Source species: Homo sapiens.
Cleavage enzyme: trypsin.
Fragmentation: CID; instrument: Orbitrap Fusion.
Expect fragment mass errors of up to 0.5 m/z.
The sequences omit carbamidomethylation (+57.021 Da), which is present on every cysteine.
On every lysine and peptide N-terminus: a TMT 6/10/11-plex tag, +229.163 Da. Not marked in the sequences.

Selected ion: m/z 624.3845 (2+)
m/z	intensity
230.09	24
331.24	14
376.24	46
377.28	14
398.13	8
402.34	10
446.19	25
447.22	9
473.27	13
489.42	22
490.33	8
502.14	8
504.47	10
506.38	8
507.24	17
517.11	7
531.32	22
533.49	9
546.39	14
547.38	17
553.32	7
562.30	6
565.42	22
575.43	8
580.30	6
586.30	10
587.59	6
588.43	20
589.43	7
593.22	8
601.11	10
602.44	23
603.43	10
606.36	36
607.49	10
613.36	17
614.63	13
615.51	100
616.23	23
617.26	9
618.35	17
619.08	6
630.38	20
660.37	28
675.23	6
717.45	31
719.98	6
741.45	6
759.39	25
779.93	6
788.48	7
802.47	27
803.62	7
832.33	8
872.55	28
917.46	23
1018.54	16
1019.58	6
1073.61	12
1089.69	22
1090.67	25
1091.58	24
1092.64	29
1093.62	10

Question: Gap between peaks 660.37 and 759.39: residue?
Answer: Delta = 99.02; match: valine (V) (residue mass 99.07).

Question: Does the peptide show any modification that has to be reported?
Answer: No, there is none to report.

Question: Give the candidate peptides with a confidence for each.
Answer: TAEEVIK (0.98)

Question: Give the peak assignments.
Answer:
y1+ 376.24
y2+ 489.42
y3+ 588.43
y4+ 717.45
y6+ 917.46
b1+ 331.24
b2+ 402.34
b3+ 531.32
b4+ 660.37
b5+ 759.39
b6+ 872.55
b5-H2O+ 741.45
p-H2O++ 615.51
y1+ iso1 377.28
y2+ iso1 490.33
y3+ iso1 589.43

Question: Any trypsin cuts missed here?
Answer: It has none.

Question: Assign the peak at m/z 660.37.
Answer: m/z 660.37, ion b4+, the first 4 residues (TAEE), charge 1+.